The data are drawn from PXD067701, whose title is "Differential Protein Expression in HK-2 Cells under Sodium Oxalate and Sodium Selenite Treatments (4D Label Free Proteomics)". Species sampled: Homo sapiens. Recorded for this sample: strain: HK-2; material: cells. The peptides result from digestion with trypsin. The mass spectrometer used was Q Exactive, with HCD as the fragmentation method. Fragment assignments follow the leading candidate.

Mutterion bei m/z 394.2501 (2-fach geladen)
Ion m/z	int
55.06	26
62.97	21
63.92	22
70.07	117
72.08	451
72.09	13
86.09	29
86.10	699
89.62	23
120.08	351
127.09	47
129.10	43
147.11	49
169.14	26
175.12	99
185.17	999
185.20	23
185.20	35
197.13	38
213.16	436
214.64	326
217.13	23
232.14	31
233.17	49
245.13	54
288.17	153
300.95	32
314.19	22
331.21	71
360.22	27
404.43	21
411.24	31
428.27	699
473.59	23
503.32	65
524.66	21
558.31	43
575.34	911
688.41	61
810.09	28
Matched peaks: 175.12: y_1 +R, 232.14: y_2 +G, 331.21: y_3 +V, 428.27: y_4 +P, 214.64: y_4++, 575.34: y_5 +F, 288.17: y_5++, 213.16: b_2 +VI, 314.19: y_3-NH3, 411.24: y_4-NH3, 558.31: y_5-NH3, 185.17: a_2, 169.14: int. PV-CO, 197.13: int. PV, 245.13: int. FP, 70.07: P immonium, 72.08: V immonium, 86.10: L/I immonium, 120.08: F immonium
Candidates, best first:
  VIFPVGR | 0.99
Modified residues: none
Formula: C38H62N10O8
Theoretical neutral mass: 786.4752 Da
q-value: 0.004
Precursor neutral mass: 786.486 Da
Residues the ladder does not order: V1-I2